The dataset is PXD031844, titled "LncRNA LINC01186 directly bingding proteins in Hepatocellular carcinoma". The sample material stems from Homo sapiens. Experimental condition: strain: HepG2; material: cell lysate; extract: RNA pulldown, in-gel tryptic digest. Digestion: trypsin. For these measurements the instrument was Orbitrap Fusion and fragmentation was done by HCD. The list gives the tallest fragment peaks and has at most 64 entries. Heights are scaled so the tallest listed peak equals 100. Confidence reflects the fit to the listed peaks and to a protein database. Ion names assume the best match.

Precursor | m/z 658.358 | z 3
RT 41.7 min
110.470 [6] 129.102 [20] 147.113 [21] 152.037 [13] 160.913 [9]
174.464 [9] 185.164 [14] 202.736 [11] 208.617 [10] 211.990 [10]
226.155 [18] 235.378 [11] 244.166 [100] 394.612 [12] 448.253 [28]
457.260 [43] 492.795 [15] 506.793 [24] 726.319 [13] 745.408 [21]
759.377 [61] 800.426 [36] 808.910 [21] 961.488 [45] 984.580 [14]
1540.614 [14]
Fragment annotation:
129.102	y1-H2O
147.113	y1
226.155	y2-H2O
244.166	y2
448.253	b8-H2O++
457.260	b8++
506.793	b9++
745.408	y7
759.377	b14++
800.426	b7
808.910	b15++
961.488	y9
Rank 1: IETRDGKLVSESSDVLPK
Confidence in the match: probable, 90%
Next best: nothing close
Mods: none | Calculated mass: 1972.0477 Da | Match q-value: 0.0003 | Protein match: Keratin, type II cytoskeletal 8 (KRT8, P05787) | Residues: 466-483 | Observed mass: 1972.052 Da